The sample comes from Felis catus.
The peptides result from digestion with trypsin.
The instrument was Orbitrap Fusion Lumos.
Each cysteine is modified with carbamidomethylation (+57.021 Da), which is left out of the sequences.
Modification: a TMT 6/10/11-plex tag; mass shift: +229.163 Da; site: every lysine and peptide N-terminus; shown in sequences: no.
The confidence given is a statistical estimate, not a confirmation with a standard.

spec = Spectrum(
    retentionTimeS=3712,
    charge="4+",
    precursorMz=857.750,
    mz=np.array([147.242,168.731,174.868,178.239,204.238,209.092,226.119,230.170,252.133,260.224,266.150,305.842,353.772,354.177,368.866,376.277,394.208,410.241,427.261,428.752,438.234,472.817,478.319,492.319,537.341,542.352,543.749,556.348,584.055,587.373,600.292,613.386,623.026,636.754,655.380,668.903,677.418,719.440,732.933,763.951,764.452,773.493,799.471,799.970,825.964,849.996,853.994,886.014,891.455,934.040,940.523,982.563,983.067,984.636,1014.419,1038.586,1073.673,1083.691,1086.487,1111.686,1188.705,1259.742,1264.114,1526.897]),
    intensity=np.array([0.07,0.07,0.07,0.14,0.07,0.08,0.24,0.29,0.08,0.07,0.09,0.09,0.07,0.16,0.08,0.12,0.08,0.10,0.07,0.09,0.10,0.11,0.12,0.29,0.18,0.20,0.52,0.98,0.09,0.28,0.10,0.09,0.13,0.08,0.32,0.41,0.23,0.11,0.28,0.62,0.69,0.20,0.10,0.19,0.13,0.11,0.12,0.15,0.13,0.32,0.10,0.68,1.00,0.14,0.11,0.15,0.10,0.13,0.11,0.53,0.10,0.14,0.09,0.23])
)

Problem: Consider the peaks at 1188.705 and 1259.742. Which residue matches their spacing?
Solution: Gap: 71.037 | Match: alanine (A) | Residue mass: 71.037

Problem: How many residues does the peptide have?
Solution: 25 residues in total.

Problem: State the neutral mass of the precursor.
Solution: Evaluating 4 × (m/z − 1.00728) gives 3426.971 Da.

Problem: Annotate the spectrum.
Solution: 376.28 -> y1+; 587.37 -> y4+; 472.82 -> y5++; 1073.67 -> y6+; 537.34 -> y6++; 1188.71 -> y7+; 1259.74 -> y8+; 1526.90 -> y11+; 763.95 -> y11++; 799.47 -> y12++; 850.00 -> y13++; 934.04 -> y15++; 623.03 -> y15+++; 982.56 -> y16++; 655.38 -> y16+++; 773.49 -> b3+; 492.32 -> b5++; 1111.69 -> b6+; 556.35 -> b6++; 668.90 -> b8++; 732.93 -> b9++; 427.26 -> b4-NH3++; 1083.69 -> a6+; 226.12 -> QP internal; 266.15 -> PPA internal; 354.18 -> QPQ internal; 394.21 -> QPPA internal; 410.24 -> APLQ internal; 438.23 -> PPATA internal; 230.17 -> whole tag; 764.45 -> y11++ iso1; 983.07 -> y16++ iso1

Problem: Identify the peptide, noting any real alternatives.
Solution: DKAPLQPQQPPATAPGIADEKPGGK (firm, 99%)

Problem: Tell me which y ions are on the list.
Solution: y1, y4, y5, y6, y7, y8, y11, y12, y13, y15 and y16.

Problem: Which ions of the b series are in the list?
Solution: b3, b5, b6, b8 and b9.

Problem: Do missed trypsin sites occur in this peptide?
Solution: It contains 1, located after K2.